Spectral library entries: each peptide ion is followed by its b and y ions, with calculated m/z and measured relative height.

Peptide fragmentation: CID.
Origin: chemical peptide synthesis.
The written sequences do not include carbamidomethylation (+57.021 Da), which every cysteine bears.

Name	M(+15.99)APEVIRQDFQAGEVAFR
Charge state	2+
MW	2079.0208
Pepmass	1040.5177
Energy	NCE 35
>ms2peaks
'316.133': 1 (b3+)
'322.187': 1 (y2+)
'393.224': 2 (y3+)
'445.175': 1 (b4+)
'492.293': 18 (y4+)
'528.761': 1 (b9++)
'544.244': 1 (b5+)
'570.278': 1 (y10++)
'602.295': 1 (b10++)
'621.336': 2 (y5+)
'634.307': 1 (y11++)
'657.328': 1 (b6+)
'666.324': 1 (b11++)
'678.357': 5 (y6+)
'701.843': 1 (b12++)
'712.357': 2 (y12++)
'730.354': 1 (b13++)
'749.394': 10 (y7+)
'768.900': 2 (y13++)
'794.875': 4 (b14++)
'813.429': 4 (b7+)
'818.434': 29 (y14++)
'844.409': 2 (b15++)
'877.453': 8 (y8+)
'882.955': 1 (y15++)
'931.481': 12 (y16++)
'941.487': 4 (b8+)
'953.462': 2 (b17++)
'967.000': 10 (y17++)
'1024.521': 100 (y9+)
'1056.514': 36 (b9+)
'1139.548': 8 (y10+)
'1203.583': 1 (b10+)
'1267.607': 13 (y11+)
'1331.641': 3 (b11+)
'1402.678': 2 (b12+)
'1423.708': 1 (y12+)
'1459.700': 1 (b13+)
'1536.792': 1 (y13+)
'1588.742': 10 (b14+)
'1635.860': 1 (y14+)
'1687.811': 2 (b15+)
'1758.848': 2 (b16+)
'1861.956': 1 (y16+)
'1905.916': 5 (b17+)
//

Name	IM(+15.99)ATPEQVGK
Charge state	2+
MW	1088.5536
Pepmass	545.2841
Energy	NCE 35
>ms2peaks
'204.134': 4 (y2+)
'261.127': 24 (b2+)
'280.656': 1 (y5++)
'303.203': 3 (y3+)
'329.182': 1 (y6++)
'332.164': 10 (b3+)
'379.706': 1 (y7++)
'415.224': 7 (y8++)
'431.261': 4 (y4+)
'433.212': 20 (b4+)
'488.742': 25 (y9++)
'530.264': 3 (b5+)
'560.304': 1 (y5+)
'657.357': 60 (y6+)
'659.307': 3 (b6+)
'758.404': 25 (y7+)
'787.365': 2 (b7+)
'829.441': 100 (y8+)
'886.434': 7 (b8+)
'943.455': 3 (b9+)
'976.477': 4 (y9+)
//

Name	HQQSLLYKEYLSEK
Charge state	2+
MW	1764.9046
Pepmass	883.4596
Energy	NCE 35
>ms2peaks
'266.125': 17 (b2+)
'276.155': 2 (y2+)
'363.187': 27 (y3+)
'394.183': 7 (b3+)
'435.727': 1 (b7++)
'476.271': 15 (y4+)
'481.215': 4 (b4+)
'499.775': 1 (b8++)
'530.271': 1 (y8++)
'564.296': 5 (b9++)
'594.299': 19 (b5+)
'639.335': 39 (y5+)
'643.356': 2 (y10++)
'645.828': 6 (b10++)
'686.872': 2 (y11++)
'702.370': 9 (b11++)
'707.383': 44 (b6+)
'745.886': 7 (b12++)
'768.377': 32 (y6+)
'810.407': 24 (b13++)
'814.930': 100 (y13++)
'870.447': 51 (b7+)
'896.472': 31 (y7+)
'998.542': 19 (b8+)
'1059.536': 63 (y8+)
'1127.584': 15 (b9+)
'1172.620': 50 (y9+)
'1285.704': 17 (y10+)
'1290.648': 17 (b10+)
'1372.736': 40 (y11+)
'1403.732': 30 (b11+)
'1490.764': 8 (b12+)
'1500.794': 70 (y12+)
'1619.806': 2 (b13+)
'1628.853': 5 (y13+)
//

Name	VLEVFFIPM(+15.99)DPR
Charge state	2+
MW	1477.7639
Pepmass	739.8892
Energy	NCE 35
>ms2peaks
'213.160': 1 (b2+)
'272.172': 11 (y2+)
'342.202': 5 (b3+)
'372.689': 1 (y6++)
'387.199': 1 (y3+)
'441.271': 6 (b4+)
'446.223': 1 (y7++)
'519.758': 1 (y8++)
'534.234': 1 (y4+)
'569.292': 1 (y9++)
'588.339': 12 (b5+)
'631.287': 100 (y5+)
'633.813': 4 (y10++)
'690.355': 2 (y11++)
'744.371': 1 (y6+)
'848.492': 65 (b7+)
'891.439': 28 (y7+)
'945.544': 1 (b8+)
'1038.508': 20 (y8+)
'1092.580': 1 (b9+)
'1137.576': 5 (y9+)
'1207.607': 8 (b10+)
'1266.619': 1 (y10+)
'1304.660': 1 (b11+)
//

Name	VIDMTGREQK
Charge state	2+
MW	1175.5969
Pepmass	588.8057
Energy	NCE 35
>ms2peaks
'213.160': 11 (b2+)
'275.171': 13 (y2+)
'309.172': 1 (y5++)
'328.187': 35 (b3+)
'359.696': 3 (y6++)
'387.202': 2 (b7++)
'404.214': 3 (y3+)
'425.216': 45 (y7++)
'451.724': 1 (b8++)
'459.227': 6 (b4+)
'482.729': 94 (y8++)
'515.753': 5 (b9++)
'539.271': 40 (y9++)
'560.275': 14 (b5+)
'560.315': 14 (y4+)
'617.296': 37 (b6+)
'617.337': 37 (y5+)
'718.384': 51 (y6+)
'773.397': 10 (b7+)
'849.425': 36 (y7+)
'902.440': 71 (b8+)
'964.452': 100 (y8+)
'1030.499': 41 (b9+)
'1077.536': 2 (y9+)
//

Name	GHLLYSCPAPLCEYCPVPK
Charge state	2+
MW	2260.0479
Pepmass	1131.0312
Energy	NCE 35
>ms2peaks
'343.234': 1 (y3+)
'421.256': 7 (b4+)
'440.287': 6 (y4+)
'500.239': 1 (b9++)
'583.273': 1 (y9++)
'584.319': 21 (b5+)
'600.317': 4 (y5+)
'605.308': 1 (b11++)
'671.351': 11 (b6+)
'715.844': 1 (y12++)
'763.381': 6 (y6+)
'831.376': 39 (b14++)
'831.382': 39 (b7+)
'839.375': 2 (y14++)
'892.423': 4 (y7+)
'911.391': 2 (b15++)
'928.435': 3 (b8+)
'959.918': 1 (b16++)
'977.449': 2 (y16++)
'999.472': 31 (b9+)
'1009.452': 9 (b17++)
'1033.991': 8 (y17++)
'1052.454': 8 (y8+)
'1057.979': 1 (b18++)
'1096.524': 1 (b10+)
'1102.521': 1 (y18++)
'1165.538': 1 (y9+)
'1209.609': 6 (b11+)
'1262.591': 49 (y10+)
'1333.628': 8 (y11+)
'1369.639': 4 (b12+)
'1430.681': 100 (y12+)
'1498.682': 5 (b13+)
'1590.711': 25 (y13+)
'1661.745': 6 (b14+)
'1677.743': 36 (y14+)
'1821.776': 8 (b15+)
'1840.807': 20 (y15+)
'1918.828': 1 (b16+)
'1953.891': 8 (y16+)
//

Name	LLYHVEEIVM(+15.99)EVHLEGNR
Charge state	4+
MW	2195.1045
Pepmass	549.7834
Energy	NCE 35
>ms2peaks
'175.119': 2 (y1+)
'227.175': 15 (b2+)
'238.117': 1 (y4++)
'242.461': 1 (y6+++)
'264.152': 1 (b4++)
'275.484': 1 (y7+++)
'289.162': 1 (y2+)
'294.659': 2 (y5++)
'346.183': 7 (y3+)
'363.188': 8 (y6++)
'367.510': 2 (y9+++)
'378.208': 6 (b6++)
'390.239': 1 (b3+)
'400.533': 22 (y10+++)
'412.722': 22 (y7++)
'438.227': 17 (y11+++)
'442.729': 17 (b7++)
'475.226': 17 (y4+)
'477.244': 11 (y8++)
'481.242': 4 (y12+++)
'499.271': 24 (b8++)
'524.256': 7 (y13+++)
'527.298': 8 (b4+)
'557.279': 1 (y14+++)
'588.310': 9 (y5+)
'600.296': 56 (y10++)
'617.650': 1 (b15+++)
'622.323': 3 (b10++)
'626.366': 4 (b5+)
'636.657': 3 (b16+++)
'656.838': 100 (y11++)
'657.319': 100 (y16+++)
'674.672': 5 (b17+++)
'686.844': 8 (b11++)
'695.014': 53 (y17+++)
'721.359': 18 (y12++)
'725.369': 12 (y6+)
'736.379': 2 (b12++)
'755.409': 7 (b6+)
'785.880': 4 (y13++)
'804.908': 1 (b13++)
'824.437': 3 (y7+)
'835.414': 6 (y14++)
'861.450': 1 (b14++)
'884.451': 28 (b7+)
'903.944': 1 (y15++)
'953.480': 2 (y8+)
'954.482': 1 (b16++)
'985.475': 1 (y16++)
'997.535': 15 (b8+)
'1011.504': 1 (b17++)
'1096.604': 2 (b9+)
'1312.668': 1 (y11+)
//

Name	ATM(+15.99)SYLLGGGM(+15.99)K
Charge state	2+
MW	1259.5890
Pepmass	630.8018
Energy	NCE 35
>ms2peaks
'294.148': 1 (y2+)
'320.127': 4 (b3+)
'346.194': 1 (y7++)
'351.170': 4 (y3+)
'407.159': 5 (b4+)
'408.191': 20 (y4+)
'427.726': 1 (y8++)
'465.213': 100 (y5+)
'471.242': 1 (y9++)
'544.759': 75 (y10++)
'570.223': 13 (b5+)
'578.297': 59 (y6+)
'595.283': 11 (y11++)
'683.307': 16 (b6+)
'691.381': 75 (y7+)
'796.391': 36 (b7+)
'853.412': 10 (b8+)
'854.444': 28 (y8+)
'910.434': 3 (b9+)
'941.476': 44 (y9+)
'967.455': 2 (b10+)
'1088.511': 9 (y10+)
'1114.491': 6 (b11+)
'1189.559': 1 (y11+)
//

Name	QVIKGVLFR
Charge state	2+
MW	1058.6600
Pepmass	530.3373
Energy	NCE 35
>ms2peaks
'175.119': 10 (y1+)
'228.134': 11 (b2+)
'235.160': 1 (b4++)
'296.184': 2 (y5++)
'313.205': 2 (b6++)
'322.187': 7 (y2+)
'341.218': 11 (b3+)
'360.232': 19 (y6++)
'416.774': 20 (y7++)
'435.271': 18 (y3+)
'443.281': 1 (b8++)
'466.308': 8 (y8++)
'469.313': 3 (b4+)
'526.335': 1 (b5+)
'534.340': 5 (y4+)
'591.361': 100 (y5+)
'625.403': 2 (b6+)
'719.456': 41 (y6+)
'738.487': 1 (b7+)
'832.540': 54 (y7+)
'885.556': 4 (b8+)
'931.609': 1 (y8+)
//

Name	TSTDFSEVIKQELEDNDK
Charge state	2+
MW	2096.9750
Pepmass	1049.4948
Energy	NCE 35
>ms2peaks
'376.183': 21 (y3+)
'405.162': 4 (b4+)
'491.210': 23 (y4+)
'552.230': 8 (b5+)
'616.312': 1 (y10++)
'618.809': 3 (b11++)
'620.252': 13 (y5+)
'639.262': 1 (b6+)
'665.846': 3 (y11++)
'683.330': 4 (b12++)
'730.367': 7 (y12++)
'733.336': 39 (y6+)
'768.305': 12 (b7+)
'773.883': 7 (y13++)
'804.394': 4 (b14++)
'847.418': 60 (y14++)
'862.379': 28 (y7+)
'867.373': 24 (b8+)
'904.931': 20 (y15++)
'918.929': 8 (b16++)
'955.455': 27 (y16++)
'976.442': 13 (b17++)
'980.457': 11 (b9+)
'990.437': 41 (y8+)
'998.971': 12 (y17++)
'1108.552': 2 (b10+)
'1118.532': 100 (y9+)
'1231.616': 85 (y10+)
'1236.611': 18 (b11+)
'1330.685': 39 (y11+)
'1365.653': 19 (b12+)
'1459.728': 21 (y12+)
'1478.737': 21 (b13+)
'1546.760': 21 (y13+)
'1607.780': 16 (b14+)
'1693.828': 6 (y14+)
'1722.807': 34 (b15+)
'1808.855': 2 (y15+)
'1836.850': 6 (b16+)
'1951.877': 10 (b17+)
//

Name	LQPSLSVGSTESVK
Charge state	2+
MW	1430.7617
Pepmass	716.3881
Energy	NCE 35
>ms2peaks
'242.150': 15 (b2+)
'246.181': 1 (y2+)
'333.213': 1 (y3+)
'339.203': 1 (b3+)
'426.235': 1 (b4+)
'462.256': 1 (y4+)
'539.319': 3 (b5+)
'547.290': 1 (y11++)
'563.304': 1 (y5+)
'595.817': 100 (y12++)
'626.351': 2 (b6+)
'650.336': 3 (y6+)
'659.846': 2 (y13++)
'707.357': 19 (y7+)
'725.419': 2 (b7+)
'782.441': 2 (b8+)
'806.425': 4 (y8+)
'869.473': 1 (b9+)
'893.457': 8 (y9+)
'970.520': 1 (b10+)
'1006.542': 2 (y10+)
'1093.573': 1 (y11+)
'1099.563': 1 (b11+)
'1186.595': 1 (b12+)
'1190.626': 98 (y12+)
'1285.663': 2 (b13+)
'1318.685': 1 (y13+)
//

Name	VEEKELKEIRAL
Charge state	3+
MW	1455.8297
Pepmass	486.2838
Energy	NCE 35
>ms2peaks
'180.124': 1 (y3++)
'203.139': 1 (y2+)
'229.118': 10 (b2+)
'301.187': 1 (y5++)
'308.153': 1 (b5++)
'358.161': 3 (b3+)
'359.240': 3 (y3+)
'365.235': 4 (y6++)
'421.777': 42 (y7++)
'428.742': 4 (b7++)
'472.324': 12 (y4+)
'486.256': 1 (b4+)
'486.298': 1 (y8++)
'493.264': 1 (b8++)
'549.806': 1 (b9++)
'550.345': 11 (y9++)
'601.367': 21 (y5+)
'614.867': 100 (y10++)
'615.298': 100 (b5+)
'663.375': 2 (b11++)
'679.388': 39 (y11++)
'728.383': 3 (b6+)
'729.462': 3 (y6+)
'842.546': 2 (y7+)
'856.477': 1 (b7+)
'971.588': 1 (y8+)
'985.520': 1 (b8+)
//